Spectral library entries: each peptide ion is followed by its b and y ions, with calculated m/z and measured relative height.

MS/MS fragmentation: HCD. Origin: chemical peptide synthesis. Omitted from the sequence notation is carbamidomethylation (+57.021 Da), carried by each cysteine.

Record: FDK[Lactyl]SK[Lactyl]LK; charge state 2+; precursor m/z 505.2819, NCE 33
147.113 46 y1
260.197 37 y2
263.103 15 b2
374.234 8 y5^2
431.748 3 y6^2
460.313 23 y3
463.219 16 b3
547.345 83 y4
747.461 77 y5
862.488 100 y6

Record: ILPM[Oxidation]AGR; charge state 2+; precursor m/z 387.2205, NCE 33
175.119 22 y1
227.175 17 b2
232.140 3 y2
274.136 100 y5^2
303.178 45 y3
450.213 39 y4
547.266 88 y5

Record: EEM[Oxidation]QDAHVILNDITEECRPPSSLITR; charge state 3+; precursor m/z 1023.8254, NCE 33
175.119 69 y1
259.092 17 b2
276.167 9 y2
389.251 9 y3
406.128 10 b3
435.756 15 y8^2
513.806 15 y9^2
534.186 7 b4
720.250 9 b6
773.452 9 y7
857.309 44 b7
870.504 100 y8
956.378 32 b8
1069.462 21 b9

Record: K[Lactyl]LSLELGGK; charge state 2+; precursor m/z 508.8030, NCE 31
147.113 100 y1
204.134 2 y2
261.156 9 y3
314.207 6 b2
322.187 1 b5^2
352.203 1 y7^2
374.240 6 y4
408.745 1 y8^2
503.282 6 y5
514.324 9 b4
643.366 5 b5
703.398 27 y7
756.450 7 b6
816.483 17 y8
870.493 2 b8

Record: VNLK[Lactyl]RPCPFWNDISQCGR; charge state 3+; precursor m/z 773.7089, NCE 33
175.119 62 y1
214.119 100 b2
232.140 18 y2
327.203 42 b3
683.420 25 b5
1053.504 11 y16^2
1110.526 61 y17^2

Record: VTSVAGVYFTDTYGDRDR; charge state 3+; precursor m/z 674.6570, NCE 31
175.119 50 y1
201.123 46 b2
223.627 4 y3^2
288.155 18 b3
290.146 7 y2
441.707 20 y7^2
446.247 19 y3
458.261 4 b5
499.220 4 y8^2
515.282 4 b6
561.274 10 y4
614.351 2 b7
623.278 16 y10^2
704.810 25 y11^2
754.344 19 y12^2
777.414 1 b8
782.855 74 y13^2
818.374 100 y14^2
867.908 13 y15^2
882.406 6 y7
911.424 67 y16^2
961.948 33 y17^2
997.433 6 y8
1098.481 2 y9
1245.549 1 y10
1408.613 1 y11
1576.717 1 b15
1635.740 1 y14

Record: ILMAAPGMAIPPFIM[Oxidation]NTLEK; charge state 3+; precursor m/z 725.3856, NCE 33
147.113 49 y1
227.175 55 b2
276.155 15 y2
358.216 17 b3
500.290 25 b5
554.789 26 y9^2
603.315 100 y10^2
604.330 40 y5
654.364 47 b7
751.365 20 y6
785.405 34 b8
856.442 20 b9
1108.571 37 y9
1205.623 76 y10

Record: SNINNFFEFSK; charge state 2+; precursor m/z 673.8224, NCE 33
147.113 19 y1
202.082 100 b2
234.145 23 y2
315.166 7 b3
381.213 34 y3
429.209 2 b4
510.256 22 y4
573.285 2 y9^2
657.324 27 y5
690.321 1 b6
804.393 21 y6
918.436 23 y7
1032.479 44 y8
1145.563 14 y9

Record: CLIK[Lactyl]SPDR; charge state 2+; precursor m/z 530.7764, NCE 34
175.119 34 y1
290.146 1 y2
337.677 2 y5^2
387.199 19 y3
394.219 5 y6^2
450.761 1 y7^2
474.231 49 y4
674.347 83 y5
787.431 100 y6
900.515 11 y7

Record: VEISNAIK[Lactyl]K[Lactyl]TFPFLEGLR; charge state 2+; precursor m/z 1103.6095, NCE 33
175.119 43 y1
229.118 67 b2
342.202 28 b3
345.224 45 y3
614.314 28 b6
831.472 96 y7
832.475 45 y13^2
978.541 51 y8
1079.588 100 y9
1279.704 80 y10
1479.821 98 y11
1592.905 24 y12
1663.942 19 y13